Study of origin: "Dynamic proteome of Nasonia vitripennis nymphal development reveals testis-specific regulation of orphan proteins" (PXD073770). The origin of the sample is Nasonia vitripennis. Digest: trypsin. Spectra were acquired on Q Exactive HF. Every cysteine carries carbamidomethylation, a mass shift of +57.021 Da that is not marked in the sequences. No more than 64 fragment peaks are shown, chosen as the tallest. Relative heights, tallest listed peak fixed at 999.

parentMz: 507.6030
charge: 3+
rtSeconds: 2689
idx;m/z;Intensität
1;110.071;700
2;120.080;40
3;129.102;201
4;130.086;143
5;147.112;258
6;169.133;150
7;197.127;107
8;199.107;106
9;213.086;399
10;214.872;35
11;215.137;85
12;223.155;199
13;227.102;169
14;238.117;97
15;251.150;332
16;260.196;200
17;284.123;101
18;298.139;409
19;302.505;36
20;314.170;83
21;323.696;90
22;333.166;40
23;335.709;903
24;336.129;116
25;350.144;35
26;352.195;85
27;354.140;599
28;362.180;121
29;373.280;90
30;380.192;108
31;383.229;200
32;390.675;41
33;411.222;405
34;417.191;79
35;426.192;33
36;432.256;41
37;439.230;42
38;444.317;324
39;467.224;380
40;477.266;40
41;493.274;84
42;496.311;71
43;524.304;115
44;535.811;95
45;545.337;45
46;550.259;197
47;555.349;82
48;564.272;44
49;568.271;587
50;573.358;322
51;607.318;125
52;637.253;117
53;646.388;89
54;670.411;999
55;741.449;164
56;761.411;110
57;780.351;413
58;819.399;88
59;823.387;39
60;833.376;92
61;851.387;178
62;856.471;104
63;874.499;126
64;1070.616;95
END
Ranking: {"SEHITPDAPEAIIK": "confident, 99%"}
PTMs: none
Monoisotopic mass: 1519.7882 Da
Error: -0.7 ppm
Intensity explained: 85%
Backbone bonds with an ion: 11 of 13
Precursor neutral mass: 1519.787 Da
Residues whose order the peaks leave open: S1-H3
Ions assigned: 670.41 [y6+], 335.71 [y6++], 110.07 [immonium H], 354.14 [b3+], 568.27 [b5+], 780.35 [b7+], 298.14 [int. APE], 411.22 [int. PEAI], 213.09 [int. PD], 467.22 [b4+], 251.15 [int. HI], 444.32 [y4+], 573.36 [y5+], 147.11 [y1+], 129.10 [y1-H2O+], 260.20 [y2+], 223.16 [int. HI-CO], 550.26 [b5-H2O+], 851.39 [b8+], 227.10 [int. PE], 741.45 [y7+], 130.09 [y1-NH3+], 362.18 [int. EHI-H2O], 336.13 [b3-H2O+], 524.30 [int. PEAII], 380.19 [int. EHI], 197.13 [int. IT-H2O], 199.11 [int. TP], 856.47 [y8+], 284.12 [int. PDA], 833.38 [b8-H2O+], 373.28 [y3+], 352.20 [int. HIT], 215.14 [int. IT], 314.17 [int. EAI], 555.35 [y5-H2O+], 417.19 [b8-H2O++], 439.23 [a4+], 390.68 [b7++], 333.17 [b6++], 477.27 [y9++], 823.39 [a8+], 426.19 [b8++]